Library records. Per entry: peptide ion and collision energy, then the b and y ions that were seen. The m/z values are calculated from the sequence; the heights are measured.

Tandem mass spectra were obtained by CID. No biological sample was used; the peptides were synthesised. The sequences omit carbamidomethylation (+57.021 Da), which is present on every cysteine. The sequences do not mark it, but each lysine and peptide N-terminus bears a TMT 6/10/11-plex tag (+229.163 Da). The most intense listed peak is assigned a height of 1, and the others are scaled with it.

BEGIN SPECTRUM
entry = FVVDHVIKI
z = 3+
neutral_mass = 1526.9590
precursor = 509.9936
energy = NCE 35
# m/z,INTENSITY,assignment
245.184,0.020,y2++
351.260,0.020,y4++
414.234,1.000,b5++
419.789,0.240,y5++
463.768,0.560,b6++
476.307,0.030,b2
477.303,0.070,y6++
489.360,0.430,y2
520.311,0.080,b7++
575.375,0.070,b3
576.371,0.030,y8++
602.444,0.890,y3
690.402,0.230,b4
701.512,0.250,y4
827.461,0.070,b5
END SPECTRUM

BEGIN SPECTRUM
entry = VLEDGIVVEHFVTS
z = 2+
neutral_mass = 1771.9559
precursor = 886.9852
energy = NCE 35
# m/z,INTENSITY,assignment
329.239,0.010,b1
442.323,0.010,b2
571.365,0.030,b3
590.293,0.050,y5
660.872,0.500,b10++
686.392,0.180,b4
719.336,0.030,y6
734.406,1.000,b11++
743.414,0.040,b5
783.940,0.630,b12++
818.404,0.020,y7
834.464,0.140,b13++
856.498,0.150,b6
917.473,0.020,y8
955.566,0.200,b7
1054.635,0.200,b8
1087.578,0.060,y10
1183.677,0.370,b9
1202.605,0.010,y11
1320.736,0.030,b10
1444.732,0.010,y13
END SPECTRUM

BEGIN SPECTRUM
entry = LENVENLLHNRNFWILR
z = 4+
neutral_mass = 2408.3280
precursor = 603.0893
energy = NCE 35
# m/z,INTENSITY,assignment
175.119,0.010,y1
294.187,0.010,y4++
343.254,0.090,b1
401.287,0.050,y3
419.232,0.180,y9+++
456.926,0.110,y10+++
472.297,0.090,b2
494.621,0.080,y11+++
502.793,0.020,y7++
521.293,0.280,b11+++
532.635,0.320,y12+++
559.815,0.280,y8++
575.650,0.110,y13+++
586.340,0.460,b3
587.366,0.270,y4
608.672,0.020,y14+++
628.344,0.990,y9++
646.364,0.040,b9++
646.687,0.050,y15+++
670.357,0.060,b14+++
684.886,0.410,y10++
685.408,1.000,b4
689.701,0.030,y16+++
703.385,0.020,b10++
708.051,0.050,b15+++
734.435,0.030,y5
741.428,0.310,y11++
745.746,0.030,b16+++
798.450,0.910,y12++
814.451,0.170,b5
838.458,0.020,b12++
848.478,0.020,y6
862.971,0.410,y13++
911.992,0.020,b13++
912.505,0.030,y14++
928.494,0.170,b6
1041.578,0.080,b7
1154.662,0.040,b8
END SPECTRUM

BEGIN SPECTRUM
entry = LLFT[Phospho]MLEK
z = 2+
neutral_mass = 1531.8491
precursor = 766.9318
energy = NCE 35
# m/z,INTENSITY,assignment
343.254,0.240,b1
375.225,0.010,y4++
376.276,0.300,y1
456.338,0.250,b2
505.318,0.240,y2
539.266,0.040,y6++
595.808,0.020,y7++
603.407,0.270,b3
618.402,0.250,y3
749.443,1.000,y4
784.421,0.010,b4
915.461,0.020,b5
930.457,0.100,y5
1028.545,0.120,b6
1077.525,0.120,y6
1157.588,0.120,b7
1190.609,0.090,y7
END SPECTRUM

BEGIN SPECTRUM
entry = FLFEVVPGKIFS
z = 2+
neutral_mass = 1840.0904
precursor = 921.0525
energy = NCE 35
# m/z,INTENSITY,assignment
377.239,0.150,b1
490.323,0.150,b2
602.861,0.020,y9++
637.391,0.120,b3
676.395,0.310,y10++
723.460,0.040,y4
738.455,0.340,b9++
766.434,0.370,b4
780.482,0.080,y5
794.997,0.230,b10++
865.502,0.490,b5
868.531,0.340,b11++
877.534,1.000,y6
964.570,0.530,b6
976.603,0.250,y7
1075.671,0.140,y8
1204.714,0.130,y9
1351.782,0.150,y10
1464.866,0.110,y11
END SPECTRUM

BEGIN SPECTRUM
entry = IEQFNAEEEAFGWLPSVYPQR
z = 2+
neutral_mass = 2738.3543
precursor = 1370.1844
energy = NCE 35
# m/z,INTENSITY,assignment
400.230,0.050,y3
472.297,0.130,b2
563.294,0.150,y4
600.355,0.160,b3
662.362,0.040,y5
747.424,0.130,b4
749.394,0.050,y6
846.447,1.000,y7
861.467,0.250,b5
904.436,0.050,y15++
932.504,0.190,b6
959.531,0.460,y8
1061.547,0.310,b7
1145.610,0.160,y9
1190.589,0.270,b8
1202.632,0.470,y10
1319.632,0.400,b9
1349.700,0.190,y11
1390.669,0.290,b10
1420.737,0.350,y12
1537.737,0.300,b11
1549.780,0.240,y13
1594.759,0.200,b12
1678.822,0.210,y14
1780.838,0.310,b13
1807.865,0.130,y15
1878.902,0.150,y16
1893.922,0.450,b14
1992.945,0.130,y17
END SPECTRUM

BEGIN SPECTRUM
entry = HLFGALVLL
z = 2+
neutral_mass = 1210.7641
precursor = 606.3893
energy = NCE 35
# m/z,INTENSITY,assignment
245.186,0.040,y2
378.224,0.080,b5++
434.766,0.500,b6++
484.300,1.000,b7++
540.842,0.660,b8++
627.382,0.010,b3
755.440,0.040,b5
868.524,0.070,b6
967.593,0.120,b7
END SPECTRUM

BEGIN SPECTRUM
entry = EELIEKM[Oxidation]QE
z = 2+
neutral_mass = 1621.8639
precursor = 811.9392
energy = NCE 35
# m/z,INTENSITY,assignment
488.255,0.020,b2
600.866,0.020,b6++
601.339,0.020,b3
674.383,0.020,b7++
714.424,0.020,b4
738.413,0.080,b8++
780.412,1.000,y4
843.466,0.020,b5
909.455,0.010,y5
END SPECTRUM

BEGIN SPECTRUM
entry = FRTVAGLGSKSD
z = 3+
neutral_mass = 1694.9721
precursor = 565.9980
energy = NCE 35
# m/z,INTENSITY,assignment
221.077,0.066,y2
267.173,0.131,b2++
317.697,0.066,b3++
361.698,0.033,y5++
367.232,0.049,b4++
377.239,0.033,b1
402.750,0.147,b5++
418.240,0.033,y6++
431.261,0.377,b6++
446.750,0.049,y7++
482.269,0.016,y8++
487.803,0.295,b7++
516.314,0.524,b8++
531.803,0.082,y9++
533.340,0.082,b2
559.830,0.787,b9++
578.335,0.147,y3
660.378,0.131,y11++
665.367,0.344,y4
722.388,1.000,y5
733.456,0.262,b4
738.459,0.147,b10++
804.493,0.066,b5
835.472,0.115,y6
861.514,0.131,b6
892.494,0.213,y7
963.531,0.082,y8
974.598,0.131,b7
1031.620,0.033,b8
1062.599,0.049,y9
1163.647,0.033,y10
END SPECTRUM

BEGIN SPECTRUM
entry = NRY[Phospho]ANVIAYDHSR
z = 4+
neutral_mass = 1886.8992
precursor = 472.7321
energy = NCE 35
# m/z,INTENSITY,assignment
175.119,0.010,y1
200.109,0.080,y3++
257.622,0.040,y4++
262.151,0.080,y2
339.154,0.130,y5++
344.213,0.010,b1
358.849,0.020,y9+++
372.176,0.120,b3++
374.672,0.110,y6++
399.210,0.210,y3
407.694,0.030,b4++
431.214,0.030,y7++
463.538,0.370,y11+++
464.716,0.330,b5++
500.314,0.190,b2
514.237,1.000,y4
515.572,0.030,y12+++
542.926,0.040,b11+++
570.792,0.280,b7++
571.936,0.190,b12+++
573.289,0.010,y10++
606.310,0.330,b8++
677.300,0.180,y5
687.842,0.030,b9++
745.356,0.190,b10++
748.337,0.280,y6
928.424,0.020,b5
END SPECTRUM